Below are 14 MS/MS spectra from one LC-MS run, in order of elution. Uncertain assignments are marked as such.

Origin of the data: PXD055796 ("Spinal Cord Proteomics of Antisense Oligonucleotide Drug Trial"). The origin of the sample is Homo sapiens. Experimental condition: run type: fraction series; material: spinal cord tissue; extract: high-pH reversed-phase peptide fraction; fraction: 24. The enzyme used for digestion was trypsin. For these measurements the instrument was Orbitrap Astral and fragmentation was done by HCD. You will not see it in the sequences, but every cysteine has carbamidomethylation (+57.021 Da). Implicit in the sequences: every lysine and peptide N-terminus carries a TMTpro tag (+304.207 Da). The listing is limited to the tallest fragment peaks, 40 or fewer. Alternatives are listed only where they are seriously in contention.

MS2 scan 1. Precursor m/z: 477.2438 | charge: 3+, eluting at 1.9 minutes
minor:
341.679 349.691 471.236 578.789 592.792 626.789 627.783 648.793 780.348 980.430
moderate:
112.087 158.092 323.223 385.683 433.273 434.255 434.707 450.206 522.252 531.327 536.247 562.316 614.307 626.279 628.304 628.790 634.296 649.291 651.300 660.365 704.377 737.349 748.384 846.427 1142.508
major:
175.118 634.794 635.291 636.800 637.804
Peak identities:
- y1 +R, 175.12
- y5, 531.33
- y6 +E, 660.37
- y8++ +AD[Cation:Na], 434.71
- b1 +Q, 433.27
- b2 +E, 562.32
- y1-NH3, 158.09
- y7-NH3, 780.35
- y9-NH3, 980.43
- precursor-H2O+++, 471.24
- immonium R-NH3, 112.09
Best match: QEADEATLAR plus a sodium ion in place of a proton (+21.982 Da), site not determined
Match probability: 90%

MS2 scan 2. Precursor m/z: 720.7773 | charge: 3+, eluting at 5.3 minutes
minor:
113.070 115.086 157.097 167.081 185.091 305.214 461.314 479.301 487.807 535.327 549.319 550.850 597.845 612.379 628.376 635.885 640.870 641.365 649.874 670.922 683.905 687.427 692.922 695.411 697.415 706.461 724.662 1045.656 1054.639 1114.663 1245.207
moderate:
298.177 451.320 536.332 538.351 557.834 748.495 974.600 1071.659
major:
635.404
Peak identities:
- y1 +K, 451.32
- y2 +S, 538.35
- y3 +P, 635.40
- y4 +L, 748.50
- y7 +PSI, 1045.66
- b1 +R, 461.31
- b3-NH3, 612.38
- b10-NH3++, 640.87
- b11-NH3++, 697.42
- PS-CO internal, 157.10
- PS-H2O internal, 167.08
- PS internal, 185.09
- PSI internal, 298.18
- cleaved tag, 305.21
Best match: RPAVASARPSILPSK as its M+2 isotope
Match probability: 90%

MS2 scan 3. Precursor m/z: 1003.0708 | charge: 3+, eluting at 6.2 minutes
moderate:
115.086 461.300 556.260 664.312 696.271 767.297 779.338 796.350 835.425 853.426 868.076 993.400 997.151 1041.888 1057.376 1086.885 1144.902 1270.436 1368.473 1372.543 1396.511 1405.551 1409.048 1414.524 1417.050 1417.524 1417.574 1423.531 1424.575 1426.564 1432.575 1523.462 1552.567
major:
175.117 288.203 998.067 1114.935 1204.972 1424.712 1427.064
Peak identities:
- y1 +R, 175.12
- y2 +L, 288.20
- y5 +CSE, 664.31
- y6 +D, 779.34
- y12, 1417.57
- y18++, 1086.89
- b2 +GV, 461.30
- b5 +CVD, 835.43
Best match: GVCVDGQCICDSEYSGDDCSELR with a sodium ion in place of a proton (+21.982 Da) (unlocalised)
Match probability: 40%
Close rivals: something unlisted (60%)

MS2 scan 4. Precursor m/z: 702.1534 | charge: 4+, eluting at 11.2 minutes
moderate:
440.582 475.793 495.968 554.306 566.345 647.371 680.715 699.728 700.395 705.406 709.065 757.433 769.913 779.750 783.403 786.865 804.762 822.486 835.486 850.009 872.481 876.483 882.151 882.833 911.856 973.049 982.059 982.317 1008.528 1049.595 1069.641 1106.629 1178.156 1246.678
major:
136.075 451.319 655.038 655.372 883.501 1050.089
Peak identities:
- y1 +K, 451.32
- y2 +D, 566.35
- y13+++, 647.37
- b6++, 554.31
- b13++, 982.06
- b13+++, 655.04
- b13-H2O++, 973.05
- immonium Y, 136.08
- b13+++ isotope, 655.37
Best match: RFEQLELRPVLYNYLDK as its M+1 isotope
Match probability: 60%
Close rivals: something unlisted (40%)

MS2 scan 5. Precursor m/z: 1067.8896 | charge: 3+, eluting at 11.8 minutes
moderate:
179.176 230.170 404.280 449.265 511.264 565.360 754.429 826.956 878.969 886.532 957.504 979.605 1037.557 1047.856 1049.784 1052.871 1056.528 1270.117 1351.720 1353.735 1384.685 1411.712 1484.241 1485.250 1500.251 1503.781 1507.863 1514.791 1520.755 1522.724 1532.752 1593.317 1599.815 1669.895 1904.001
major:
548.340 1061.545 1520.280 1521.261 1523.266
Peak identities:
- y11, 1669.90
- y12++ +S, 878.97
- y13 +F, 1904.00
- b2 +GS, 449.27
- b3 +V, 548.34
- y11-NH3++, 826.96
- y21-NH3++, 1411.71
- precursor-H2O+++, 1061.55
Best match: GSVTFQNVCFSYPCRPGFEVLK as its M+1 isotope
Match probability: 35%
Close rivals: PEWSRDSHNPSTVLASQASGQPNK (15%); something unlisted (50%)

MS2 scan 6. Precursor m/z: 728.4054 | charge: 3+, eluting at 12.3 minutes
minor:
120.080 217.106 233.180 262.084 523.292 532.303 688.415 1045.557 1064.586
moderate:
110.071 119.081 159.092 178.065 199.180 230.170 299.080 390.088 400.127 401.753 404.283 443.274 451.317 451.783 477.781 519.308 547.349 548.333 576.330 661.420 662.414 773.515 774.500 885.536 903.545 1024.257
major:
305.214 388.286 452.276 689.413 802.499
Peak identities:
- y1 +K, 451.32
- y2 +N[Ammonia-loss], 548.33
- y3 +I, 661.42
- y4 +L, 774.50
- b1 +V, 404.28
- b2 +D, 519.31
- b3 +G, 576.33
- b4 +L, 689.41
- b5 +L, 802.50
- b6 +T, 903.55
- b6-H2O, 885.54
- b7-H2O, 1045.56
- TC internal, 262.08
- cleaved tag, 305.21
Best match: VDGLLTCCSVLIN[Ammonia-loss]K
Match probability: 75%
Close rivals: something unlisted (25%)

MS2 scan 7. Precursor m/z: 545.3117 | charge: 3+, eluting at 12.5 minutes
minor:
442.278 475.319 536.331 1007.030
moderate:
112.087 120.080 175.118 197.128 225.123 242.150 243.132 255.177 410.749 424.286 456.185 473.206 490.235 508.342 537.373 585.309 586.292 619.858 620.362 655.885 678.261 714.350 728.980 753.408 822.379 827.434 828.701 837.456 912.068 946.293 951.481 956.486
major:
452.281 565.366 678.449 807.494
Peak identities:
- y1 +R, 175.12
- y4 +SN[Ammonia-loss]N, 473.21
- y5 +I, 586.29
- y6 +Q, 714.35
- y7 +L, 827.43
- b1 +F, 452.28
- b2 +L, 565.37
- b3 +L, 678.45
- b4 +E, 807.49
- y4-NH3, 456.19
- a1, 424.29
- a2, 537.37
- LE-H2O internal, 225.12
- LQ internal, 242.15
- LE internal, 243.13
- immonium R-NH3, 112.09
- immonium F, 120.08
Best match: FLLELQISN[Ammonia-loss]NR
Match probability: 35%
Close rivals: FLLELQISNN[Ammonia-loss]R (35%); something unlisted (30%)

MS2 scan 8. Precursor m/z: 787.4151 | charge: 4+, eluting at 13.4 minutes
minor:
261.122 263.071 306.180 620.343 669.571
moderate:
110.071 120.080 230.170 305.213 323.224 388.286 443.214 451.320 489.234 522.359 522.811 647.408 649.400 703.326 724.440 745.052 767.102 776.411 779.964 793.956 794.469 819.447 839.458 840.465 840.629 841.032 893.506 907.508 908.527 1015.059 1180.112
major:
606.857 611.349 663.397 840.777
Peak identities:
- y1 +K, 451.32
- y2 +C, 611.35
- y2++, 306.18
- y3 +I, 724.44
- y4 +D, 839.46
- b3++ +CFK, 522.81
- b5++ +PA, 606.86
- b6++ +L, 663.40
- b10++, 907.51
- PY internal, 261.12
- M[Oxidation]D internal, 263.07
- LDVD internal, 443.21
- PYLD internal, 489.23
- PYLDVD internal, 703.33
- immonium F, 120.08
- cleaved tag, 305.21
- y4 isotope, 840.47
Best match: CFKPALPYLDVDMM[Oxidation]DICK as its M+2 isotope
Match probability: 45%
Close rivals: CFKPALPYLDVDM[Oxidation]MDICK as its M+2 isotope (45%)

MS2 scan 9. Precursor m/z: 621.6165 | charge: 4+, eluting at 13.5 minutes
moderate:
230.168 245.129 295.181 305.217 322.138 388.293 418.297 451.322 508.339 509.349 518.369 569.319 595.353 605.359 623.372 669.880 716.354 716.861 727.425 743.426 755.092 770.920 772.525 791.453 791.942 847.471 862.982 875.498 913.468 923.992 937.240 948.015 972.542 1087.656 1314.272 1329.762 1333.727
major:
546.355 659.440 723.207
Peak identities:
- y1 +K, 451.32
- y2 +G, 508.34
- y3 +D[Dehydrated], 605.36
- y6++ +DKW, 669.88
- y7++ +F, 743.43
- y8++ +P, 791.94
- b1 +L, 418.30
- b2 +Q, 546.36
- b3 +L, 659.44
- b4 +L, 772.53
- y9-H2O++, 847.47
- a2, 518.37
- PF internal, 245.13
Best match: LQLLEPFDKWD[Dehydrated]GK
Match probability: 50%
Close rivals: LQLLEPFD[Dehydrated]KWDGK (35%)

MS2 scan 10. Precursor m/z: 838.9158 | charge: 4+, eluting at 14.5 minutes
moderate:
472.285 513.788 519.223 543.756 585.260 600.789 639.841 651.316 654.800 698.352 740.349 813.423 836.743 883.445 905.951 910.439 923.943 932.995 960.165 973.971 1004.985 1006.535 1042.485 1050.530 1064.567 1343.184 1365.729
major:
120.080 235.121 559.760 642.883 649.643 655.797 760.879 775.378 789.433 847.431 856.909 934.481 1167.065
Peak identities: none made
Best match: unassigned

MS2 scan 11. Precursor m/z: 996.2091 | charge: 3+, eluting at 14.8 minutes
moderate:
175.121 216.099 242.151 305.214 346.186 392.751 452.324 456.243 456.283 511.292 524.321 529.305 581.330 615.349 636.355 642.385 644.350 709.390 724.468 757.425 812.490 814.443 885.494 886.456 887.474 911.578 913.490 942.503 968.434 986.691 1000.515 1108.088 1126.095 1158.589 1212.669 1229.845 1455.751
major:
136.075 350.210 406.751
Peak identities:
- y1 +R, 175.12
- y3 +NG, 346.19
- y6 +ANL, 644.35
- y7 +L, 757.43
- y8 +Q, 885.49
- y9 +D, 1000.52
- y11 +VL, 1212.67
- y13 +NE, 1455.75
- b2 +SH, 529.31
- b3 +I, 642.39
- b4++ +G, 350.21
- b5 +L, 812.49
- b5++, 406.75
- b6 +V, 911.58
- b6++, 456.28
- b8++ +YS, 581.33
- b10++ +QQ, 709.39
- b13++ +INE, 887.47
- b2-H2O, 511.29
- b9-H2O++, 636.36
- b12-NH3++, 814.44
- SQ internal, 216.10
- QI internal, 242.15
- INEV internal, 456.24
- immonium Y, 136.08
- cleaved tag, 305.21
Best match: SHIGLVYSQQINEVLDQLANLNGR as its M+1 isotope
Match probability: 99%

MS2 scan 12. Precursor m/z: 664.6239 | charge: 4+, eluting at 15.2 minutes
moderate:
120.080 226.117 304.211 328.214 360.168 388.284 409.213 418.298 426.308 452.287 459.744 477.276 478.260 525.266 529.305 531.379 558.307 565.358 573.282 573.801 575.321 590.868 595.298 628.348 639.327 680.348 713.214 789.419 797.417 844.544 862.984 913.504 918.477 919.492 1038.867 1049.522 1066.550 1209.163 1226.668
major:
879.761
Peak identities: none made
Best match: no peptide assigned

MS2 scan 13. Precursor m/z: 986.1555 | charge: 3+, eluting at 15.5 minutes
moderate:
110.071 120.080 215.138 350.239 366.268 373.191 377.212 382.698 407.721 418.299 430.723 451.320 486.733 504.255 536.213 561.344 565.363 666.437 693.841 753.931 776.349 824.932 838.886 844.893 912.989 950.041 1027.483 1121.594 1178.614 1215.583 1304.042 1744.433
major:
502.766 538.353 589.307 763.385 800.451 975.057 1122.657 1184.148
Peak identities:
- y1 +K, 451.32
- y2 +S, 538.35
- y4 +FD, 800.45
- b5, 763.39
- immonium F, 120.08
Best match: AGQSDPFLGM[Oxidation]IMGLGGGMDFDSK as its M+1 isotope
Match probability: 20%
Close rivals: AGQSDPFLGMIM[Oxidation]GLGGGMDFDSK as its M+1 isotope (20%); AGQSDPFLGMIMGLGGGM[Oxidation]DFDSK as its M+1 isotope (20%); something unlisted (40%)

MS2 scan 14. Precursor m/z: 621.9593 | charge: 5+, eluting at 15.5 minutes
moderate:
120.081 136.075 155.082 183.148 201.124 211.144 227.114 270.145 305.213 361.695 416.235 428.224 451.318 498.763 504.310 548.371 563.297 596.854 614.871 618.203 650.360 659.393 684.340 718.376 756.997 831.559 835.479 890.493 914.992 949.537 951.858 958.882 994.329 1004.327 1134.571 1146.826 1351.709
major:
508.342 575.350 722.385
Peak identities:
- y1 +K, 451.32
- y2 +G, 508.34
- y5 +PII, 831.56
- b3 +GAA, 504.31
- b4 +A, 575.35
- b5 +M[Oxidation], 722.39
- b6 +I, 835.48
- cleaved tag, 305.21
Best match: GAAAM[Oxidation]IPGPQ[Deamidated]TVATEIRSLSPIIGK as its M+2 isotope
Match probability: 85%
Close rivals: something unlisted (15%)